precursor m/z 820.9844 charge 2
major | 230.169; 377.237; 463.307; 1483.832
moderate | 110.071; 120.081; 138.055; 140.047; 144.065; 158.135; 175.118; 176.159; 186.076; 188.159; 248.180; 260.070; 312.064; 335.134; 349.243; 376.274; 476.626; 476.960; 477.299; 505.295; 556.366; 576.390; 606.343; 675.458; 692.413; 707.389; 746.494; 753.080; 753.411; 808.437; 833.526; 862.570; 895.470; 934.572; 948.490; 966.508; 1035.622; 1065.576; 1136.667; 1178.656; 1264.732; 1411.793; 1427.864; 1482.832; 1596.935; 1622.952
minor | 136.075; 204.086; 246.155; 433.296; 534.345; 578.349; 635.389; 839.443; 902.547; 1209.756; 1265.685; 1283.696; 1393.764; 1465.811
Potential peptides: {"[TMT6plex]-FQTTTSAVISK[TMT6plex]": "99%"}
PTMs: a TMT 6/10/11-plex tag on the N-terminus and a TMT 6/10/11-plex tag on K11 | Chemical formula: C68[13C]8H127N15[15N]2O22 | Precursor mass error: -0.5 ppm | Intensity explained: 58% | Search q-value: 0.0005 | Measured neutral mass: 1639.954 Da
Annotated peaks: y1 376.274; y2 463.307; y3 576.390; y4 675.458; y5 746.494; y6 833.526; y7 934.572; y8 1035.622; y9 1136.667; y10 1264.732; b1 377.237; b2 505.295; b3 606.343; b4 707.389; b5 808.437; b6 895.470; b7 966.508; b8 1065.576; b9 1178.656; b10 1265.685; b7-H2O 948.490; a1 349.243; a2 477.299; a3 578.349; imm. F 120.081; intact tag 230.169

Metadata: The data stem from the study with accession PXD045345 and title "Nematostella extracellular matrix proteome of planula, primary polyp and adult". Taxon: Nematostella vectensis. Experimental condition: material: decellularized mesoglea (extracellular matrix). Digestion protease: trypsin. Instrument | Q Exactive.